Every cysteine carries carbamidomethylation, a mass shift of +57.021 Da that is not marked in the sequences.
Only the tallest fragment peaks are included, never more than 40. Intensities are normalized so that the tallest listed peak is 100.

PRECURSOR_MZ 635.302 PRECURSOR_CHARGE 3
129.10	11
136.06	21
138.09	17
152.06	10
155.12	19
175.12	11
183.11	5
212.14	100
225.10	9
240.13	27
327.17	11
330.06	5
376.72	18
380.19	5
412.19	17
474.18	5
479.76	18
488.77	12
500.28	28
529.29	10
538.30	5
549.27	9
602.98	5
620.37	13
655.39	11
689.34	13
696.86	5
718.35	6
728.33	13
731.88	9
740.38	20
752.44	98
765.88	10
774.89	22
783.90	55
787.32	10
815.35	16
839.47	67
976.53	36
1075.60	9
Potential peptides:
* GS[Phospho]ISSTSEVHSPPNVGLR [likely]
* GSIS[Phospho]STSEVHSPPNVGLR [unlikely]
Positional isomers that this scan does not fully resolve.
Source protein: PH-interacting protein (PHIP, Q8WWQ0)
Annotated peaks, taking the likeliest candidate:
mz,ion
175.12,y1
225.10,HS internal
240.13,b3-H3PO4
327.17,b4-H3PO4
376.72,y7++
479.76,y9-H2O++
488.77,y9++
529.29,y10-H2O++
538.30,y10++
655.39,y6
696.86,y13++
740.38,y14++
752.44,y7
774.89,y15-H2O++
783.90,y15++
839.47,y8
976.53,y9
1075.60,y10

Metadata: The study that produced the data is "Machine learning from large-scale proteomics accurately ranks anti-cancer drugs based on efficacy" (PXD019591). The sample analysed here came from Homo sapiens. Recorded for this sample: material: cancer cell line. Protease used: trypsin. Instrument and fragmentation method: Q Exactive Plus, HCD.